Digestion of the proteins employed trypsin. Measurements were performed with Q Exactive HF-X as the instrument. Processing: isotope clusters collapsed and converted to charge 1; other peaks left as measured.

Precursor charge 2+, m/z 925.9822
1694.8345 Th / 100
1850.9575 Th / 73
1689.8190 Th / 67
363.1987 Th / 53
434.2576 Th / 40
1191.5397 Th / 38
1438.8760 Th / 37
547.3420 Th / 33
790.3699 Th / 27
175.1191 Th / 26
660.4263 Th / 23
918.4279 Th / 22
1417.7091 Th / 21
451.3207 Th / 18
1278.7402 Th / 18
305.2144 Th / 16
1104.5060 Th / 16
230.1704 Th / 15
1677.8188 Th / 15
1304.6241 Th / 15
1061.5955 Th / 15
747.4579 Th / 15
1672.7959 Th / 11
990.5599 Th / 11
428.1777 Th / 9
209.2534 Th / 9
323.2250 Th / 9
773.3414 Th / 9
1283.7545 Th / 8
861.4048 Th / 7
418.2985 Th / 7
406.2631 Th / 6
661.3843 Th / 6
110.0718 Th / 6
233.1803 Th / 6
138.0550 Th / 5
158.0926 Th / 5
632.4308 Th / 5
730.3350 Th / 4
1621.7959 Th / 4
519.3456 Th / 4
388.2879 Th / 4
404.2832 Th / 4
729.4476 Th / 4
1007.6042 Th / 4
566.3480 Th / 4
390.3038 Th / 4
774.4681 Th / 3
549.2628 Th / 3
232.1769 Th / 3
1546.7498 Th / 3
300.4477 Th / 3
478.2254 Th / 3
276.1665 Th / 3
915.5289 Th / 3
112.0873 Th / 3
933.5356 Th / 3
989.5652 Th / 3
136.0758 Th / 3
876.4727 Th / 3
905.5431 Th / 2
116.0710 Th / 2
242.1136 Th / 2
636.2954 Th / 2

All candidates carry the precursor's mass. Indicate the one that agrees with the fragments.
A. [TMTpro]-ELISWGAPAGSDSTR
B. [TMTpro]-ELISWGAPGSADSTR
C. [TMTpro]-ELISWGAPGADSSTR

[TMTpro]-ELISWGAPGSADSTR, candidate B. In terms of matched b and y ions, the counts are 18 for A, 20 for B and 18 for C.

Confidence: firm
Matched peaks:
- 112.0873: imm. R-NH3
- 158.0926: y1-NH3
- 175.1191: y1
- 242.1136: PGS internal
- 276.1665: y2
- 305.2144: intact tag
- 363.1987: y3
- 406.2631: a1
- 428.1777: PGSAD internal
- 434.2576: b1
- 478.2254: y4
- 519.3456: a2
- 547.3420: b2
- 549.2628: y5
- 632.4308: a3
- 636.2954: y6
- 660.4263: b3
- 729.4476: b4-H2O
- 747.4579: b4
- 773.3414: y8-NH3
- 790.3699: y8
- 861.4048: y9
- 905.5431: a5
- 915.5289: b5-H2O
- 918.4279: y10
- 933.5356: b5
- 990.5599: b6
- 1061.5955: b7
- 1104.5060: y11
- 1191.5397: y12
- 1304.6241: y13
- 1417.7091: y14
- 1850.9575: prec